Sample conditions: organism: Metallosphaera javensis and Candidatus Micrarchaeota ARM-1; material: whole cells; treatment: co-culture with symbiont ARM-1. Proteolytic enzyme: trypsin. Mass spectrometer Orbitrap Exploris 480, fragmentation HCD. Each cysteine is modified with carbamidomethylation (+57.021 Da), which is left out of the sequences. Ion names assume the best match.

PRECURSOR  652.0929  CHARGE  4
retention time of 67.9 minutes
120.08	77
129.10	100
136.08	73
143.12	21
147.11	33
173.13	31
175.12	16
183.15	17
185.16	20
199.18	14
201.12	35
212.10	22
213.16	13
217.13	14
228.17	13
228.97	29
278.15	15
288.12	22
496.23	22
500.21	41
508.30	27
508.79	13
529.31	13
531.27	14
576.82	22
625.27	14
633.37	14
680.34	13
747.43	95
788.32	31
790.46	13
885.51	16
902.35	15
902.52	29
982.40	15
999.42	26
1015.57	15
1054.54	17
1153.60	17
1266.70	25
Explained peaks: 147.11 -> y1; 278.15 -> y2; 496.23 -> y4; 625.27 -> y5; 788.32 -> y6; 999.42 -> y8; 500.21 -> y8²⁺; 228.17 -> b2; 576.82 -> b11²⁺; 633.37 -> b12²⁺; 747.43 -> b14²⁺; 129.10 -> y1-H2O; 982.40 -> y8-NH3; 173.13 -> int. LS-CO; 185.16 -> int. VI-CO; 201.12 -> int. LS; 212.10 -> int. PN; 213.16 -> int. VI; 120.08 -> imm. F; 136.08 -> imm. Y
Peptide call: KVIVFNLSGHGLLDLPNYESMMK
P(correct): 90%
Other contenders: -
Calculated monoisotopic mass: 2604.3444 Da; Precursor error: -0.7 ppm; Explained intensity: 66%; Bonds covered: 10 of 22; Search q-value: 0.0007